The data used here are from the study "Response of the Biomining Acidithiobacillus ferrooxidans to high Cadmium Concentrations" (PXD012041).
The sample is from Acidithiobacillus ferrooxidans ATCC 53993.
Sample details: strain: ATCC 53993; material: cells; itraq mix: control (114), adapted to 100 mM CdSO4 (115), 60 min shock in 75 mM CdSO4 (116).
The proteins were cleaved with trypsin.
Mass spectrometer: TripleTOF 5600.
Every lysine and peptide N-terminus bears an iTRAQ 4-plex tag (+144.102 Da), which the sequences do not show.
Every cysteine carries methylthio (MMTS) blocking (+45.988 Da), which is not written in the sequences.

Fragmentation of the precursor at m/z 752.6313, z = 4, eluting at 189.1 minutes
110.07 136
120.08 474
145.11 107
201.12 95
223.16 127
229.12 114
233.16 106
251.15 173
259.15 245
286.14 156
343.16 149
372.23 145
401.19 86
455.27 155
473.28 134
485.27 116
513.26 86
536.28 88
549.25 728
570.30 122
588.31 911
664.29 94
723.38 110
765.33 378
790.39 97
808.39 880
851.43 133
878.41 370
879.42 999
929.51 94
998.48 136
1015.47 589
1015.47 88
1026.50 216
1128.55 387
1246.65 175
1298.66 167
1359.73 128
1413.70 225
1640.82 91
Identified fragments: y4 at 549.25, y5 at 664.29, y6 at 765.33, y7 at 878.41, y8 at 1015.47, y9 at 1128.55, y11 at 1298.66, y12 at 1413.70, y15 at 1640.82, b1 at 259.15, b2 at 372.23, b3 at 473.28, b4 at 588.31, b6 at 808.39, b7 at 879.42, b8 at 1026.50, y3-NH3 at 401.19, b3-H2O at 455.27, b4-H2O at 570.30, b6-H2O at 790.39, a7 at 851.43, LH-CO internal at 223.16, LH internal at 251.15, DLG internal at 286.14, DLGG internal at 343.16, imm(H) at 110.07, imm(F) at 120.08, whole tag at 145.11
Top candidate: NLTDYGAFIDLGGIDGLLHITDMGWR [99%]
Modified residues: only the fixed ones
Calculated monoisotopic mass: 3006.5031 Da
Intensity explained: 81%
Cleavages seen: 16 of 25
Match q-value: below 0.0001
Stretches of unproven order: Y5-G6, I9-L11, G12-I14, G16-L17, M23-R26